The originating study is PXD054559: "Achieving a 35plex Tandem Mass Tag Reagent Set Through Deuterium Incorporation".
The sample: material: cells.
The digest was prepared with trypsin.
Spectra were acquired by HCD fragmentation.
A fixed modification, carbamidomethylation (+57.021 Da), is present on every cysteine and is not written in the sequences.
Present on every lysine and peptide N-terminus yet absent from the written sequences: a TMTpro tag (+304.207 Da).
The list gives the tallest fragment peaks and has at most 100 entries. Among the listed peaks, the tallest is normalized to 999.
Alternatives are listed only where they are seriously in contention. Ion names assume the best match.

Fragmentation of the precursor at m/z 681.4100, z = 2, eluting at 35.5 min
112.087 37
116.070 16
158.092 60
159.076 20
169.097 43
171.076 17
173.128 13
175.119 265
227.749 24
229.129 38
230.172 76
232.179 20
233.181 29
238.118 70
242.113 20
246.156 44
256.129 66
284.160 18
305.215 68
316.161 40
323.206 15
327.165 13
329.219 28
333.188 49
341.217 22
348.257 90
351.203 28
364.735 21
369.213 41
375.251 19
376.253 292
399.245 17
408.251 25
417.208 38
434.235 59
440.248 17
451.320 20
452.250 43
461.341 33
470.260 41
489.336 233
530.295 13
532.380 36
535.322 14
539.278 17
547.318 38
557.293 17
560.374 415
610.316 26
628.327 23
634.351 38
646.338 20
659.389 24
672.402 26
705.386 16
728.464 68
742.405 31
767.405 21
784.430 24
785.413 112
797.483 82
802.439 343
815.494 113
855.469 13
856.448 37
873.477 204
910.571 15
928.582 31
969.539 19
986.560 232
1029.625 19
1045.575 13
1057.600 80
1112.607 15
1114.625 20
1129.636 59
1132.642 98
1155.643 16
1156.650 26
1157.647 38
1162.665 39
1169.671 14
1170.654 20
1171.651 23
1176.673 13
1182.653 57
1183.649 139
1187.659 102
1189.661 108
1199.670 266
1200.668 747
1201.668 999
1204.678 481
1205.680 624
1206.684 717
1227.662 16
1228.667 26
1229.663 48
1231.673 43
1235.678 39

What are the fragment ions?
175.119 is y1 +R | 246.156 is y2 +A | 333.188 is y3 +S | 434.235 is y4 +T | 547.318 is y5 +L | 634.351 is y6 +S | 705.386 is y7 +A | 802.439 is y8 +P | 873.477 is y9 +A | 986.560 is y10 +L | 376.253 is b1 +A | 489.336 is b2 +L | 560.374 is b3 +A | 728.464 is b5 +PA | 815.494 is b6 +S | 928.582 is b7 +L | 1029.625 is b8 +T | 158.092 is y1-NH3 | 229.129 is y2-NH3 | 316.161 is y3-NH3 | 417.208 is y4-NH3 | 530.295 is y5-NH3 | 784.430 is y8-H2O | 785.413 is y8-NH3 | 855.469 is y9-H2O | 856.448 is y9-NH3 | 969.539 is y10-NH3 | 797.483 is b6-H2O | 910.571 is b7-H2O | 1169.671 is b10-H2O | 348.257 is a1 | 461.341 is a2 | 532.380 is a3 | 672.402 is prec-H2O++ | 238.118 is int PAS-H2O | 256.129 is int PAS | 327.165 is int APAS | 369.213 is int PASL | 470.260 is int PASLT | 557.293 is int PASLTS | 112.087 is imm(R-NH3) | 305.215 is intact tag

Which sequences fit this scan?
ALAPASLTSAR (99%)

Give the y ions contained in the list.
y1, y2, y3, y4, y5, y6, y7, y8, y9 and y10.

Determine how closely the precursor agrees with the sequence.
That is an error of +4.1 ppm, since the calculated m/z is 681.4072.

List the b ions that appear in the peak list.
b1, b2, b3, b5, b6, b7 and b8.